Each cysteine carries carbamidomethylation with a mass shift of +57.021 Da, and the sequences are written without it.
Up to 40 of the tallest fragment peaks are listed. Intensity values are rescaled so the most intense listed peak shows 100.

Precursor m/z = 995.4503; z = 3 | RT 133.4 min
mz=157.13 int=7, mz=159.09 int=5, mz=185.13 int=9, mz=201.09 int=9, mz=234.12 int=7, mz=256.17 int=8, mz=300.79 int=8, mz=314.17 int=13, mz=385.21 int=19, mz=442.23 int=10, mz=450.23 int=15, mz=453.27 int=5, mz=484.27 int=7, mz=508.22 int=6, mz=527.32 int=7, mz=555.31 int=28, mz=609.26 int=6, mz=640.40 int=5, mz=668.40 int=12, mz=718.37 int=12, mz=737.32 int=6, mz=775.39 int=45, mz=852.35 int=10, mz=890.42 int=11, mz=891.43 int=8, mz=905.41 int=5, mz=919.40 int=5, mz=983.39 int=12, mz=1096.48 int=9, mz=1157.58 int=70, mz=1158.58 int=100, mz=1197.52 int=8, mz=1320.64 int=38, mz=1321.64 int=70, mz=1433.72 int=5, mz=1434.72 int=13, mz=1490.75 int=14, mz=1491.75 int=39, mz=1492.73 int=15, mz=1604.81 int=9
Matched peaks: {"y8": 983.39, "y7": 852.35, "y9": 1096.48, "y10": 1197.52, "a2": 234.12, "y5": 609.26, "y6": 737.32, "y4": 508.22, "imm. W": 159.09, "b8": 905.41, "y8-CH4SO": 919.40}
Peptide matches: {"NFPSSCVLGPEGTPASWTLMDQTGEM[Oxidation]R": "90%"}
Chemical formula: C126H194N34O44S3 | Precursor mass error: +4.7 ppm | Intensity explained: 11% | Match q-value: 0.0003 | From protein: Glycine N-acyltransferase (Glyat, Q5PQT3) | Location: 203-229 | Protein's organism: Rattus norvegicus | Measured neutral mass: 2983.329 Da
Likely co-fragmented peptide: AIAELGIYPAVDPLDSTSR (2+, m/z 994.52): b2 185.13, b3 256.17, b4 385.21, y4 450.23, b6 555.31, b7 668.40, y7 775.39, y8 890.42, y11 1157.58, y12 1320.64, y13 1433.72, y14 1490.75

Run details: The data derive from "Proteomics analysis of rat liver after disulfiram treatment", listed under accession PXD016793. Sample: Rattus norvegicus. Experimental condition: strain: Sprague-Dawley; material: liver; treatment: disulfiram; dose: 100 mg/kg body weight; medium: standard diet; time: 12 weeks. Enzyme: trypsin. For these measurements the instrument was Q Exactive and fragmentation was done by HCD.